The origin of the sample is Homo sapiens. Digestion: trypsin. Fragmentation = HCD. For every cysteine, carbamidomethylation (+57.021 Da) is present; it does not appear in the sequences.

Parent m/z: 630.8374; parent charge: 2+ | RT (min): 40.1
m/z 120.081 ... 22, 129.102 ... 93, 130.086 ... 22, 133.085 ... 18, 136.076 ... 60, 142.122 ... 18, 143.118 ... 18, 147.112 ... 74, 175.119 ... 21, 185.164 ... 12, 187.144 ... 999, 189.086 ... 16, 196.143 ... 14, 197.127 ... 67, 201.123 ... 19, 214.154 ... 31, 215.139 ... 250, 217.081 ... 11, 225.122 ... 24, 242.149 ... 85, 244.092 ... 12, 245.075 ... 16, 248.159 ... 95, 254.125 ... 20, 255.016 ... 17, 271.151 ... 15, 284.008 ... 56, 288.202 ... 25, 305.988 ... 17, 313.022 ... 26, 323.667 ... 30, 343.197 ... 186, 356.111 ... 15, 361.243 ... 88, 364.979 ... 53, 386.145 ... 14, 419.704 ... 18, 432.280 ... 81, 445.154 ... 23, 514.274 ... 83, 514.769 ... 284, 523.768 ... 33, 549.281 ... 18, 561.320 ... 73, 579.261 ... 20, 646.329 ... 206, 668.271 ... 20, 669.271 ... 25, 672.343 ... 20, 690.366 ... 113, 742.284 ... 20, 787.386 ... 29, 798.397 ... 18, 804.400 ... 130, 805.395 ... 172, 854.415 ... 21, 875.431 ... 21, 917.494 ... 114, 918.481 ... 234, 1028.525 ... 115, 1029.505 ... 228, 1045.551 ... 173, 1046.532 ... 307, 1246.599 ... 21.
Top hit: TIQLN[Deamidated]EEALTK, probability 0.99
Modified residues: deamidation on N5
Calculated mass: 1259.6609 Da
Observed mass: 1259.660 Da
What each peak is: y1-H2O at 129.10, y1-NH3 at 130.09, y1 at 147.11, a2 at 187.14, b2-H2O at 197.13, int. IQ-CO at 214.15, b2 at 215.14, int. N[Deamidated]E-CO at 217.08, int. IQ at 242.15, int. N[Deamidated]E at 245.08, y2 at 248.16, b3 at 343.20, y3 at 361.24, y4 at 432.28, int. N[Deamidated]EEA at 445.15, y9-H2O^2 at 514.77, y9^2 at 523.77, y5 at 561.32, y6 at 690.37, y7-H2O at 787.39, y7 at 805.40, y8 at 918.48, y9-H2O at 1028.53, y9-NH3 at 1029.51, y9 at 1046.53